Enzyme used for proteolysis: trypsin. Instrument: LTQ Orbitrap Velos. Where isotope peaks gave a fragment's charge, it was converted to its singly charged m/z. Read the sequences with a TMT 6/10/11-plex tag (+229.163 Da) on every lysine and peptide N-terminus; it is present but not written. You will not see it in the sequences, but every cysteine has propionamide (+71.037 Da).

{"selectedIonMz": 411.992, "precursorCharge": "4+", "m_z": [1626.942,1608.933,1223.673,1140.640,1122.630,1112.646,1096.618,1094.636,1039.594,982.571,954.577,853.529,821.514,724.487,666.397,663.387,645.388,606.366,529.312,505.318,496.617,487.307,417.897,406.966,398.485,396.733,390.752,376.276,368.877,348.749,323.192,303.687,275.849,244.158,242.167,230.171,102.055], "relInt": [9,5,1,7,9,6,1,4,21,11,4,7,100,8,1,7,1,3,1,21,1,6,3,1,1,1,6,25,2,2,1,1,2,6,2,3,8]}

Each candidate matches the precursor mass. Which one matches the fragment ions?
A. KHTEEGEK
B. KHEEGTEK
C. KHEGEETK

Answer: B

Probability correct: 0.99
Identified fragments: immonium E = 102.055 | intact tag = 230.171 | b_2^3+ = 242.167 | y_2-18^2+ = 244.158 | y_3^2+ = 303.687 | y_4-18^2+ = 323.192 | y_1 = 376.276 | y_2-18 = 487.307 | y_2 = 505.318 | y_3 = 606.366 | y_4 = 663.387 | b_2 = 724.487 | b_3 = 853.529 | a_4 = 954.577 | b_4 = 982.571 | b_5 = 1039.594 | a_6 = 1112.646 | b_6-18 = 1122.630 | b_6 = 1140.640